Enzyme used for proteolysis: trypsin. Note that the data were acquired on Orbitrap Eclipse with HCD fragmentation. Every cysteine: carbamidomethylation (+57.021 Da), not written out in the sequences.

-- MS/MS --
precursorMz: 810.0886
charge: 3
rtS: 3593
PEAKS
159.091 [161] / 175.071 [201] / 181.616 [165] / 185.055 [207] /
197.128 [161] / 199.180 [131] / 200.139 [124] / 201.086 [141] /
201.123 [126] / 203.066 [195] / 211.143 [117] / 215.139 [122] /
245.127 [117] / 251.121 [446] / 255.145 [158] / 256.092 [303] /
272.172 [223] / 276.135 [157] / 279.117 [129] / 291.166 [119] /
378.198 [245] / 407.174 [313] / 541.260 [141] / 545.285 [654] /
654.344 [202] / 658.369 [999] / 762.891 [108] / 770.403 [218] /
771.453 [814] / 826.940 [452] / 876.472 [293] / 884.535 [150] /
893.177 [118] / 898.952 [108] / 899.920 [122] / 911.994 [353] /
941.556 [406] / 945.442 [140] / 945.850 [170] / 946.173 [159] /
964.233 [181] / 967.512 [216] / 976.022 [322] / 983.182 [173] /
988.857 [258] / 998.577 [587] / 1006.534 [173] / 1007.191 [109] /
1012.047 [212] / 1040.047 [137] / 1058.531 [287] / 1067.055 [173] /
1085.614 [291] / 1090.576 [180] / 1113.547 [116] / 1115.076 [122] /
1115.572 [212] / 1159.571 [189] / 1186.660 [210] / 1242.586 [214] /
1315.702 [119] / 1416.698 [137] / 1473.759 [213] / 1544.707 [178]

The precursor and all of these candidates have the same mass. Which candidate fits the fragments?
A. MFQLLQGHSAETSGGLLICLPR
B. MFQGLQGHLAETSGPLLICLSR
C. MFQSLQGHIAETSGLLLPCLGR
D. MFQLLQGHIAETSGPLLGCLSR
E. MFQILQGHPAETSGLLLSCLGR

Candidate A.

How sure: very high, 99%
Interpreted peaks:
internal AE	201.086
internal LP	211.143
a2	251.121
y2-17	255.145
y2	272.172
internal FQ	276.135
b2	279.117
b3	407.174
y4	545.285
y5	658.369
y6	771.453
y7	884.535
y8	941.556
y9	998.577
y20-17^2	1067.055
y10	1085.614
b10	1113.547
y11	1186.660
b11	1242.586
y12	1315.702
y14	1473.759
b15	1544.707